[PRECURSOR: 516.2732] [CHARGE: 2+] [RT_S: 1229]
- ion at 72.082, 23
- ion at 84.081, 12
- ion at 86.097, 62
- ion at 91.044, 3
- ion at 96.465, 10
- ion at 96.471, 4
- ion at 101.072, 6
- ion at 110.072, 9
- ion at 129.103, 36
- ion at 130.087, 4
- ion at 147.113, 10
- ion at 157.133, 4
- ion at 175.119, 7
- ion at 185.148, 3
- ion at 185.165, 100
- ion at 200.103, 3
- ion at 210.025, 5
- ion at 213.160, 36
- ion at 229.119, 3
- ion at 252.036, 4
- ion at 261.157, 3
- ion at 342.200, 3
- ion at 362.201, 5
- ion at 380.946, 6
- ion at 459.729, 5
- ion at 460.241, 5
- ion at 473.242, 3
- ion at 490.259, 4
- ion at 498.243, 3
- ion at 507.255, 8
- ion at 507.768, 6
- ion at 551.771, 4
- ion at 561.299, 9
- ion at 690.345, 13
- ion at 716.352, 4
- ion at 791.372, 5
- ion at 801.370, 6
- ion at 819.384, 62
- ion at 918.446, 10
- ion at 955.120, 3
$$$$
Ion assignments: y1 147.113, y2 261.157, y3 362.201, y4 490.259, y5 561.299, y6 690.345, y7 819.384, y8 918.446, y8(2+) 459.729, b2 213.160, b3 342.200, y1-18 129.103, y1-17 130.087, y4-17 473.242, y7-18 801.370, a2 185.165, precursor-17(2+) 507.768, int. AQ 200.103, int. VE 229.119, immonium V 72.082, immonium K-17 84.081, immonium L/I 86.097, immonium Q 101.072
Possible peptides:
  LVEEAQTNK (0.99)
Formula: C43H74N12O17 | Calculated mass: 1030.5295 Da | Precursor error: +2.3 ppm | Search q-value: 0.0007 | Organism: Pristionchus pacificus | Neutral mass: 1030.532 Da | Order not fixed by the main ion series: none

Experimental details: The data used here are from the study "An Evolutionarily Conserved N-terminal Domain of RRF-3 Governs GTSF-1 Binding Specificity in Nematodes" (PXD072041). Species listed for the study: Caenorhabditis briggsae and Pristionchus pacificus. The sample: material: whole animals (gravid adults); genotype: wild type; treatment: IgG control (rabbit IgG); time: adult; extract: immunoprecipitation. The digesting enzyme was trypsin. How were the spectra acquired? On Q Exactive Plus, using HCD.